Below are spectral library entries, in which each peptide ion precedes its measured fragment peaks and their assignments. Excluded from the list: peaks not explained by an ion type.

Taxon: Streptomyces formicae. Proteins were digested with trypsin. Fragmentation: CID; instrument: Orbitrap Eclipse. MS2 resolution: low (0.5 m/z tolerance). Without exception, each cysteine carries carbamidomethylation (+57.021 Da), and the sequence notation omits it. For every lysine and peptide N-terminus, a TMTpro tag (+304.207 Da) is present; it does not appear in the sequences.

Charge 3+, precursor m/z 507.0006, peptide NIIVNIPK
972.58   2.1 (b6+i)
971.57   5.4 (b6)
859.55   2.0 (b5+i)
858.55   7.2 (b5)
744.55   1.1 (b4)
645.47   1.8 (b3)
549.36   10.1 (y2+i)
548.36   66.1 (y2)
486.28   100.0 (b6^2)
451.33   3.7 (y1)
429.78   10.9 (b5^2)
372.69   2.3 (b4^2)
274.68   15.6 (y2^2)
Chance of being right: 0.99

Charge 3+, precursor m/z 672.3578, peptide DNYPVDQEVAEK
1266.58   3.0 (b8+i)
1265.56   6.6 (b8)
1137.60   2.4 (b7+i)
1136.46   5.0 (b7)
1009.47   2.8 (b6+i)
1008.48   9.4 (b6)
894.49   6.8 (b5+i)
893.45   24.5 (b5)
879.49   3.3 (y5)
782.85   36.5 (b11^2)
751.40   4.4 (y4+i)
750.46   22.4 (y4)
718.28   74.4 (b10^2)
698.45   6.7 (b3+i)
697.32   51.4 (b3)
682.80   59.7 (b9^2)
652.43   15.8 (y3+i)
651.43   90.2 (y3)
633.29   100.0 (b8^2)
581.27   10.5 (y2+i)
580.31   67.6 (y2)
568.76   10.4 (b7^2)
561.85   6.8 (y7^2)
504.22   4.8 (y6^2)
452.24   12.0 (y1+i)
451.30   86.0 (y1)
440.20   9.0 (y5^2)
Chance of being right: 0.99

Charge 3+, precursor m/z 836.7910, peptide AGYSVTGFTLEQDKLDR
1726.90   4.3 (y12)
1674.76   11.5 (b13+i)
1673.80   14.9 (b13)
1625.90   6.1 (y11)
1431.68   5.4 (b11+i)
1430.76   10.9 (b11)
1421.81   6.4 (y9)
1320.76   7.6 (y8)
1207.66   9.3 (y7)
1167.59   100.0 (b16^2)
1087.55   7.8 (b8)
1078.62   8.3 (y6)
1067.00   24.4 (y16^2)
1038.49   3.8 (y15^2)
956.96   9.0 (y14^2)
950.57   5.4 (y5)
940.49   9.6 (b7)
883.54   7.1 (b6)
864.11   13.6 (y12^2)
813.45   5.6 (y11^2)
783.35   4.6 (b5+i)
782.41   14.1 (b5)
764.45   6.1 (b5-H2O)
711.35   4.9 (y9^2)
684.29   3.2 (b4+i)
683.39   9.4 (b4)
660.84   5.9 (y8^2)
596.30   9.8 (b3)
433.23   6.0 (b2)
418.24   30.5 (y4^2)
376.24   6.9 (b1)
Chance of being right: 0.99

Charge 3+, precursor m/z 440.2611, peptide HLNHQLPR
764.38   2.6 (y6)
670.47   2.0 (b3+i)
669.34   6.0 (b3)
650.33   7.9 (y5)
514.26   1.8 (y4+i)
513.32   14.2 (y4)
434.59   100.0 (prec-H2O^3)
403.72   10.0 (b4^2)
385.20   7.4 (y3)
335.17   9.6 (b3^2)
325.70   12.9 (y5^2)
272.12   5.1 (y2)
175.09   3.8 (y1)
Chance of being right: 0.99

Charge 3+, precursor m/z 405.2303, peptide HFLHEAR
773.30   3.3 (y6+i)
772.38   5.7 (y6)
703.39   4.8 (b3+i)
702.41   23.3 (b3)
626.36   8.4 (y5+i)
625.29   25.0 (y5)
590.25   4.4 (b2+i)
589.28   29.5 (b2)
513.18   20.5 (y4+i)
512.25   100.0 (y4)
484.74   51.1 (b5^2)
443.23   11.6 (b1+i)
442.24   81.2 (b1)
420.33   13.2 (b4^2)
386.72   38.7 (y6^2)
375.21   28.3 (y3)
351.62   35.3 (b3^2)
313.14   14.7 (y5^2)
295.13   69.1 (b2^2)
256.63   52.6 (y4^2)
246.10   36.5 (y2)
175.10   4.9 (y1)
120.04   12.3 (F immonium)
Chance of being right: 0.99

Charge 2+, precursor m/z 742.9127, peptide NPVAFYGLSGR
1311.73   2.1 (b10+i)
1310.61   3.0 (b10)
1253.61   2.6 (b9)
1166.64   8.1 (b8)
1066.52   100.0 (y10)
1053.50   4.1 (b7)
996.54   10.4 (b6)
871.42   3.3 (y8+i)
870.43   17.9 (y8)
833.39   12.5 (b5)
799.40   7.5 (y7)
733.88   11.9 (prec-H2O^2)
686.42   13.7 (b4)
652.45   4.1 (y6)
615.35   13.0 (b3)
587.31   4.2 (a3)
516.32   3.6 (b2)
489.19   5.6 (y5)
472.23   2.4 (y5-NH3)
420.20   3.6 (b1+i)
419.22   45.9 (b1)
391.24   8.5 (a1)
319.16   1.9 (y3)
Chance of being right: 0.99